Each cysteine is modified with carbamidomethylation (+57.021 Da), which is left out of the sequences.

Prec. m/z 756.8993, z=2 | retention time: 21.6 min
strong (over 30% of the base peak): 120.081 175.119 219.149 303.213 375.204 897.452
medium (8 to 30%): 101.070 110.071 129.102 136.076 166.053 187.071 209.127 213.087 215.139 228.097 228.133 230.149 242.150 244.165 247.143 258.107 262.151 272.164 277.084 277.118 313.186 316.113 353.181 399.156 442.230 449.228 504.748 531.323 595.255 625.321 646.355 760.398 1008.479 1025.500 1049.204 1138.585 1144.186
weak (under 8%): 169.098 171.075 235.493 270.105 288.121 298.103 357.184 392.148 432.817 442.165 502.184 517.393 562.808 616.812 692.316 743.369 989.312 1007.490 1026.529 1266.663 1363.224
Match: FVQLQHNDIDKR
Probability correct: 0.99
Could also be: none in contention
Mods: none; Elemental formula: C66H105N21O20; Monoisotopic mass: 1511.7845 Da; Precursor neutral mass: 1511.784 Da
Identified fragments: [(175.119, "y1"), (303.213, "y2"), (531.323, "y4"), (646.355, "y5"), (760.398, "y6"), (897.452, "y7"), (449.228, "y7^2+"), (1025.500, "y8"), (1138.585, "y9"), (1266.663, "y10"), (247.143, "b2"), (375.204, "b3"), (743.369, "y6-NH3"), (1007.490, "y8-H2O"), (1008.479, "y8-NH3"), (504.748, "y8-NH3^2+"), (625.321, "y10-NH3^2+"), (219.149, "a2"), (228.133, "int VQ"), (242.150, "int QL"), (101.070, "imm. Q"), (110.071, "imm. H"), (120.081, "imm. F")]

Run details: Sample conditions: run type: standard. Ions fragmented via HCD. Sample: chemically synthesised peptides.